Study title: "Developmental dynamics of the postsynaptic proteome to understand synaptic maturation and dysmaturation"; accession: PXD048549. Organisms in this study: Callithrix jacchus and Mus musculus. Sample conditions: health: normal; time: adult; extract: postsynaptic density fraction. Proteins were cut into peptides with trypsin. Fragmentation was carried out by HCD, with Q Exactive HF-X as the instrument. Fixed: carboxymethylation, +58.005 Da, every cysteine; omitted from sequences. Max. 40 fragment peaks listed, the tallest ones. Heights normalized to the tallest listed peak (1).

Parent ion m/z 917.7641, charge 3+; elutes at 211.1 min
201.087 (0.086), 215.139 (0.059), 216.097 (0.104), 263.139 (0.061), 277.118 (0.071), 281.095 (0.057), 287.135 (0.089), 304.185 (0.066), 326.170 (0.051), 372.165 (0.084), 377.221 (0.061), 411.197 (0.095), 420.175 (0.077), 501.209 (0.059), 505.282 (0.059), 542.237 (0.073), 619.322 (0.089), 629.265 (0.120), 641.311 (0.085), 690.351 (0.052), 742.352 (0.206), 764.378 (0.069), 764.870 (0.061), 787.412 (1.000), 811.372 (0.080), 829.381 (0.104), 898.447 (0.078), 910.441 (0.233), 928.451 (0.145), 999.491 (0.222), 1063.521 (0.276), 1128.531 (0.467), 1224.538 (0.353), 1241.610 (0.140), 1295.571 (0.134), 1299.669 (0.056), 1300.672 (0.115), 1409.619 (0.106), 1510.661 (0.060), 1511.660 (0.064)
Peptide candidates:
1. AYHEQLSVAEITNACFEPANQMVK (prob. 99%)
Mods: only the fixed ones
Calculated monoisotopic mass: 2750.2680 Da
Explained intensity: 90%
Bond coverage: 18 of 23
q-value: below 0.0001
Residues whose order the peaks leave open: A1-H3, F16-E17, M22-K24
Annotated peaks:
201.087 (0.086) = int AE, 215.139 (0.059) = int IT, 216.097 (0.104) = int TN, 263.139 (0.061) = none, 277.118 (0.071) = int FE, 281.095 (0.057) = none, 287.135 (0.089) = int TNA, 304.185 (0.066) = none, 326.170 (0.051) = none, 372.165 (0.084) = b3, 377.221 (0.061) = y3, 411.197 (0.095) = int PANQ, 420.175 (0.077) = none, 501.209 (0.059) = b4, 505.282 (0.059) = y4, 542.237 (0.073) = int PANQM, 619.322 (0.089) = y5, 629.265 (0.120) = b5, 641.311 (0.085) = int PANQMV, 690.351 (0.052) = y6, 742.352 (0.206) = b6, 764.378 (0.069) = b14^2, 764.870 (0.061) = none, 787.412 (1.000) = y7, 811.372 (0.080) = b7-18, 829.381 (0.104) = b7, 898.447 (0.078) = y8-18, 910.441 (0.233) = b8-18, 928.451 (0.145) = b8, 999.491 (0.222) = b9, 1063.521 (0.276) = y9, 1128.531 (0.467) = b10, 1224.538 (0.353) = y10, 1241.610 (0.140) = b11, 1295.571 (0.134) = y11, 1299.669 (0.056) = none, 1300.672 (0.115) = none, 1409.619 (0.106) = y12, 1510.661 (0.060) = y13, 1511.660 (0.064) = y13 13C